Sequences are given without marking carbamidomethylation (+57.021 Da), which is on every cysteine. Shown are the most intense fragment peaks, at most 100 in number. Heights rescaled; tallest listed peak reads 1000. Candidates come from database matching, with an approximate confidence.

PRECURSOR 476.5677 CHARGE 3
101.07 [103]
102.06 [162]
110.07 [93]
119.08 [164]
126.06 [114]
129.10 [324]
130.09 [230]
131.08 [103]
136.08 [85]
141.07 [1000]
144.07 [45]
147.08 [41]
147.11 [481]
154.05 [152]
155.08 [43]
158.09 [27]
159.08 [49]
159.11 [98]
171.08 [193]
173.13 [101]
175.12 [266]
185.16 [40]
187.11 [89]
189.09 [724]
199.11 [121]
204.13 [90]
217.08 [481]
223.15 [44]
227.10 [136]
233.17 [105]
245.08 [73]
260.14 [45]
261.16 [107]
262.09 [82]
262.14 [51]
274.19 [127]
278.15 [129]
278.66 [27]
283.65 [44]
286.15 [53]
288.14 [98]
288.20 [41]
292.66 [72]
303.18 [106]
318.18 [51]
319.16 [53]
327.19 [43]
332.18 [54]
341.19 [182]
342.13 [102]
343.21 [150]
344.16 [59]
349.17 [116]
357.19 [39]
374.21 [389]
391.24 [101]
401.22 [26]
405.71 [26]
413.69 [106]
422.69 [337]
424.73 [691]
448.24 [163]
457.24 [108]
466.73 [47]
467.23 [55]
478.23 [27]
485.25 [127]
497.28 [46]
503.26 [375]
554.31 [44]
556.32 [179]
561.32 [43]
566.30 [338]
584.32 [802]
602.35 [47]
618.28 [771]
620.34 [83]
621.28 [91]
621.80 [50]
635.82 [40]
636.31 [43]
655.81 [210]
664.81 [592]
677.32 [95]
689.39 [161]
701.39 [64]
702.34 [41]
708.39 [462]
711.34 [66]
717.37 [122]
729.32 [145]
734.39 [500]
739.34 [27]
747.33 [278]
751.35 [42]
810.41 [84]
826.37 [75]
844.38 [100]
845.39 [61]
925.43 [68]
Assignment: VSRPGSPEDEAQR [99%]
Molecular formula: C57H94N20O23
Share of listed intensity explained: 41%
Backbone bonds with an ion: 11 of 12
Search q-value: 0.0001
Order not fixed by the main ion series: P4-G5
Ion assignments:
175.12	y1 +R
303.18	y2 +Q
374.21	y3 +A
503.26	y4 +E
618.28	y5 +D
747.33	y6 +E
844.38	y7 +P
422.69	y7 2+
664.81	y12 2+
187.11	b2 +VS
343.21	b3 +R
497.28	b5 +PG
584.32	b6 +S
292.66	b6 2+
341.19	b7 2+ +P
810.41	b8 +E
405.71	b8 2+
925.43	b9 +D
158.09	y1-NH3
286.15	y2-NH3
357.19	y3-NH3
485.25	y4-H2O
729.32	y6-H2O
826.37	y7-H2O
413.69	y7-H2O 2+
655.81	y12-H2O 2+
566.30	b6-H2O
283.65	b6-H2O 2+
332.18	b7-H2O 2+
159.11	a2
556.32	a6
342.13	internal PED
101.07	imm. Q
102.06	imm. E

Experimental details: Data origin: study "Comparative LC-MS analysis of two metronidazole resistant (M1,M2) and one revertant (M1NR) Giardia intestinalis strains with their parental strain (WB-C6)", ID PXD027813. Organism of origin: Giardia lamblia ATCC 50803. Recorded for this sample: material: trophozoite cells; medium: TYI-S-33; strain: WB-C6; genotype: parental, metronidazole sensitive. The protein sample was treated with trypsin for digestion. Peptides were fragmented with HCD and the spectra were recorded on Q Exactive Plus.